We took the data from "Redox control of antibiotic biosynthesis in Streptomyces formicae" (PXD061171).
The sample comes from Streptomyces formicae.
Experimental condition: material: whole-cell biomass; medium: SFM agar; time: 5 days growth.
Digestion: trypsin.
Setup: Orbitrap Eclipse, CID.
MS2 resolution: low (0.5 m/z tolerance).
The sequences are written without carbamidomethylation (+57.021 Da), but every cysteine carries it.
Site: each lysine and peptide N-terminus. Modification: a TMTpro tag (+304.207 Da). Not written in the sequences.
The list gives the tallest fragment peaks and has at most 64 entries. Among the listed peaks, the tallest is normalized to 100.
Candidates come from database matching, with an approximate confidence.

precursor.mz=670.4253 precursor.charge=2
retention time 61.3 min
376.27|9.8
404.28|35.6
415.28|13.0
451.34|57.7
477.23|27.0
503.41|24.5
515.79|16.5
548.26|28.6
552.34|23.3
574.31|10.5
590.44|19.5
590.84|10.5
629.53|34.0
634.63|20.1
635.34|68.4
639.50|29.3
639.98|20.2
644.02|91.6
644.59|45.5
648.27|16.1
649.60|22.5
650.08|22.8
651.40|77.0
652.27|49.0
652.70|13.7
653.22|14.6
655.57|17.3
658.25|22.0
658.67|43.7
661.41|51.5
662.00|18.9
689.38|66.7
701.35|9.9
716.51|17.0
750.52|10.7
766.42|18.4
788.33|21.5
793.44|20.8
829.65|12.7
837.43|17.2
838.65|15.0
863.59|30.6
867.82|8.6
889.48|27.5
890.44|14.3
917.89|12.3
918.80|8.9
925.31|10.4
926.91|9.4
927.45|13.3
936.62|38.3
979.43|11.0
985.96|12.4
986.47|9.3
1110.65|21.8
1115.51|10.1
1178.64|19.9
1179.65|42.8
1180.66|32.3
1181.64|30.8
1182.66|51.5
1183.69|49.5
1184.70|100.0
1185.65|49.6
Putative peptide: GDLVVTK
Confidence in the match: 80%
Alternatives: VVADSIK - 5%
More than one sequence is compatible with the scan.
Measured neutral mass: 1338.836 Da
Fragment ions (best match): 451.34 = y1, 477.23 = b2, 552.34 = y2, 590.44 = b3, 651.40 = y3, 661.41 = prec-H2O^2, 689.38 = b4, 750.52 = y4, 788.33 = b5, 863.59 = y5, 889.48 = b6, 890.44 = b6 iso1